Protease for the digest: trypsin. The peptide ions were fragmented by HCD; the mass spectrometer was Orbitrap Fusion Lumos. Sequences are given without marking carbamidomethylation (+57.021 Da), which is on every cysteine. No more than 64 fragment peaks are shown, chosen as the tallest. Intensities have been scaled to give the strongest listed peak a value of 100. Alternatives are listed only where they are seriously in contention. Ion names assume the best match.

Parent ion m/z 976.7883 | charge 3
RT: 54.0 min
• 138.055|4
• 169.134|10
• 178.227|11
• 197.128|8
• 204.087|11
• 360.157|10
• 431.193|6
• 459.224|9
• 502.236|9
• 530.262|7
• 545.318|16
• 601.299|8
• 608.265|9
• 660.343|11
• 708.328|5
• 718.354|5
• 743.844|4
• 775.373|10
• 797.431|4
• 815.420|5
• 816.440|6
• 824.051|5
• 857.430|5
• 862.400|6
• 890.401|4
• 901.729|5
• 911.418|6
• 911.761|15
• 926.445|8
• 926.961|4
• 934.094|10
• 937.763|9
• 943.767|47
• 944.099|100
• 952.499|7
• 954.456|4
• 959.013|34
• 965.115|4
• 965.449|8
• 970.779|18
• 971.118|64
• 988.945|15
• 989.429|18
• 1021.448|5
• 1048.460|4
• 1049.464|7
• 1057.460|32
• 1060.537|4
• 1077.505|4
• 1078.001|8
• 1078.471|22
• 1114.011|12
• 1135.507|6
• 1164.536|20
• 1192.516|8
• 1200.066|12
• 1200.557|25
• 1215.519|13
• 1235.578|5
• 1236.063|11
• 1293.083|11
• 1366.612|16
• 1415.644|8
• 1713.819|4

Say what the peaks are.
545.318	y5
660.343	y6
775.373	y7
890.401	y8
1021.448	y9
1078.471	y10
1215.519	y11
608.265	y11(2+)
988.945	y19(2+)
1057.460	y20(2+)
1114.011	y21(2+)
1164.536	y22(2+)
1200.066	y23(2+)
1235.578	y24(2+)
1293.083	y25(2+)
1366.612	y26(2+)
911.418	y26(3+)
943.767	y27(3+)
197.128	b2
459.224	b4
530.262	b5
601.299	b6
815.420	b8
952.499	b9
1713.819	b17
857.430	b17(2+)
954.456	b19(2+)
1077.505	b21(2+)
1192.516	b23(2+)
1048.460	y20-H2O(2+)
797.431	b8-H2O
169.134	a2
970.779	precursor-H2O(3+)
971.118	precursor-NH3(3+)
360.157	int(PFD)
431.193	int(PFDA)
502.236	int(PFDAA)
944.099	y27(3+) 13C
1078.001	b21(2+) 13C

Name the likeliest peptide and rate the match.
VPFDAATLHTSTAMAAQHGMDDDGRGQK (secure, 99%)